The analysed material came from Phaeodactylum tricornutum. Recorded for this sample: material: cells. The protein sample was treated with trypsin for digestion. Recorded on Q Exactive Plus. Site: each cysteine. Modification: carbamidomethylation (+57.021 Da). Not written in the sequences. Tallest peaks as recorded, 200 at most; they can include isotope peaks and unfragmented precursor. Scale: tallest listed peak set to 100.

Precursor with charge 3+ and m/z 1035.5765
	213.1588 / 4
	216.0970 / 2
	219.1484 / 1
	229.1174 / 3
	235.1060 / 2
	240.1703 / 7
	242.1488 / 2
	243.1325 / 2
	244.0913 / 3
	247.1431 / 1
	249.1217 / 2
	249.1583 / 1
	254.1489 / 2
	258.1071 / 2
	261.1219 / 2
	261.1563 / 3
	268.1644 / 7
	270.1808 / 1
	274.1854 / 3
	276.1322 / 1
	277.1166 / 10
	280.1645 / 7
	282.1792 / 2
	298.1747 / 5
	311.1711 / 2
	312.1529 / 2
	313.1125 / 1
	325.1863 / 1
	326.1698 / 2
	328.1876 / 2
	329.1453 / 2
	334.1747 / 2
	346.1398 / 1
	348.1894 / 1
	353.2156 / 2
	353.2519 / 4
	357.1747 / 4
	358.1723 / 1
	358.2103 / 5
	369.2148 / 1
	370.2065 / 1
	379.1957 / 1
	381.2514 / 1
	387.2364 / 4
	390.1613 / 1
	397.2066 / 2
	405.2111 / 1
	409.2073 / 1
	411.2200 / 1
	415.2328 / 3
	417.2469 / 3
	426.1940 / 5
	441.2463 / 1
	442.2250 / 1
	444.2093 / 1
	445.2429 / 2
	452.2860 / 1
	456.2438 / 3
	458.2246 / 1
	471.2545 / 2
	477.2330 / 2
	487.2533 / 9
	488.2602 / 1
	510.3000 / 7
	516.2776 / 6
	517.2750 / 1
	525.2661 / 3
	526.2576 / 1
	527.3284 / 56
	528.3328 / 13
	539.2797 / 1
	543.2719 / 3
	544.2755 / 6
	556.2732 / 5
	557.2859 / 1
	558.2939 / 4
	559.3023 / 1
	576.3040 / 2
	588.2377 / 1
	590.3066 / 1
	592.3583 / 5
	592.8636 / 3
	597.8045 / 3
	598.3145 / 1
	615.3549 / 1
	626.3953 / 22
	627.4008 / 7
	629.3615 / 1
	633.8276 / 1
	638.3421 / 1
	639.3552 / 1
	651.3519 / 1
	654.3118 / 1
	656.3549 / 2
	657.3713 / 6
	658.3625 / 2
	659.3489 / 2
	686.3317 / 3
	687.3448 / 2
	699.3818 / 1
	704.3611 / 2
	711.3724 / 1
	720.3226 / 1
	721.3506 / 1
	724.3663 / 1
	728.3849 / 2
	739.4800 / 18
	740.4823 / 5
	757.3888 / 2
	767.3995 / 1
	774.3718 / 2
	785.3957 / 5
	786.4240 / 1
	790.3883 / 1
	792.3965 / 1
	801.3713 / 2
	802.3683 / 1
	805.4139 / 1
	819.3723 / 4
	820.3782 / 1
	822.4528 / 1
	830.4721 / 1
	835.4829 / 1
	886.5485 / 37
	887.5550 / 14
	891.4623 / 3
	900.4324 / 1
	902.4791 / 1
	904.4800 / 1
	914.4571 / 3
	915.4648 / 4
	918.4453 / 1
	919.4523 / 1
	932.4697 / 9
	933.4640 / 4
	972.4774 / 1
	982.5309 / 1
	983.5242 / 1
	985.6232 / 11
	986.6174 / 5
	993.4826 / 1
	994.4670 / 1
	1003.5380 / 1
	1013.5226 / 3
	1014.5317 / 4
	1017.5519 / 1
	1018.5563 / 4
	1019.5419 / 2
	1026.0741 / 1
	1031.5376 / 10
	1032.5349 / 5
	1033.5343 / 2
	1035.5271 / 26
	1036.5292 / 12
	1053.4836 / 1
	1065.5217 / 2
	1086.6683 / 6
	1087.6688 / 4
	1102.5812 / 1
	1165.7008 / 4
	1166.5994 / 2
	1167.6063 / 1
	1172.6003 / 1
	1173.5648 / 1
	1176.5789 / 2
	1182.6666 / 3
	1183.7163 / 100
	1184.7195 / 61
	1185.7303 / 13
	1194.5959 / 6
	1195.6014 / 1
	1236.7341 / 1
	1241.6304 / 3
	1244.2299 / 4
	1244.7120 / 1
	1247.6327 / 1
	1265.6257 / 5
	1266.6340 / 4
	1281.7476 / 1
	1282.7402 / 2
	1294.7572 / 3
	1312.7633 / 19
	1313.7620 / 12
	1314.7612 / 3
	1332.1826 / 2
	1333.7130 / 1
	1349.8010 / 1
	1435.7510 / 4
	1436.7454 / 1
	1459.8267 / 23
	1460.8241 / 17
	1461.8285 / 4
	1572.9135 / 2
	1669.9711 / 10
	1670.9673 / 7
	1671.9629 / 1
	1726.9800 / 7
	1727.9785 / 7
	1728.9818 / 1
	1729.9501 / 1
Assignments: 1183.72 y11; 1184.72 y11 isotope; 527.33 y5; 886.55 y8; 1459.83 y13; 626.40 y6; 1312.76 y12; 739.48 y7; 1460.82 y13 isotope; 887.56 y8 isotope; 528.33 y5 isotope; 1185.73 y11 2nd isotope; 1313.76 y12 isotope; 985.62 y9; 1031.54 b9; 277.12 int EF; 1669.97 y15; 932.47 b8; 487.25 int PIFE; 1726.98 y16; 268.16 int LGP; 280.16 int PTV-H2O; 510.30 y5-NH3; 627.40 y6 isotope; 1727.98 y16 isotope; 1670.97 y15 isotope; 1086.67 y10; 1194.60 b10; 1265.63 b11; 1032.53 b9 isotope; 740.48 y7 isotope; 592.36 y11++; 298.17 int PTV; 358.21 int PIF; 785.40 b7; 1266.63 b11 isotope; 357.17 int LDQ; 1014.53 b9-NH3; 1461.83 y13 2nd isotope; 213.16 b2; 1165.70 y11-H2O; 1087.67 y10 isotope; 1435.75 b13; 592.86 y11++ isotope; 456.24 b4; 543.27 b5; 525.27 b5-H2O; 1314.76 y12 2nd isotope; 415.23 int GPIF; 1013.52 b9-H2O; 914.46 b8-H2O; 274.19 y2; 229.12 int LD; 1294.76 y12-H2O; 244.09 int DQ; 334.17 int VYA; 353.22 int VPGV; 656.35 b6; 445.24 int PTVF; 1572.91 y14; 254.15 int VPG; 249.12 int EF-CO; 243.13 int IE; 235.11 int YA; 216.10 int QS; 242.15 int ALG; 1033.53 b9 2nd isotope; 477.23 int SIEF; 328.19 b3; 1166.60 a10; 1176.58 b10-H2O; 247.14 int FV; 1003.54 a9; 1195.60 b10 isotope; 1247.63 b11-H2O; 1436.75 b13 isotope; 638.34 b6-H2O; 1167.61 a10 isotope; 444.21 int LDQS; 1671.96 y15 2nd isotope; 835.48 y15++; 767.40 b7-H2O; 1728.98 y16 2nd isotope; 381.25 int LGPI; 405.21 int YALG; 526.26 b5-NH3; 488.26 int PIFE isotope; 458.22 int QSIE; 904.48 a8; 348.19 int YAL; 219.15 int FV-CO
Best candidate: VLDQSIEFVYALGPIFEPTVFLVPGVVR (0.99)
Intensity explained: 74%
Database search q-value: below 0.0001
Source protein: Lysophospholipid acyltransferase (PHATRDRAFT_20460, B7G018)
Position in protein: 10-37
Protein's organism: Phaeodactylum tricornutum
Measured neutral mass: 3103.708 Da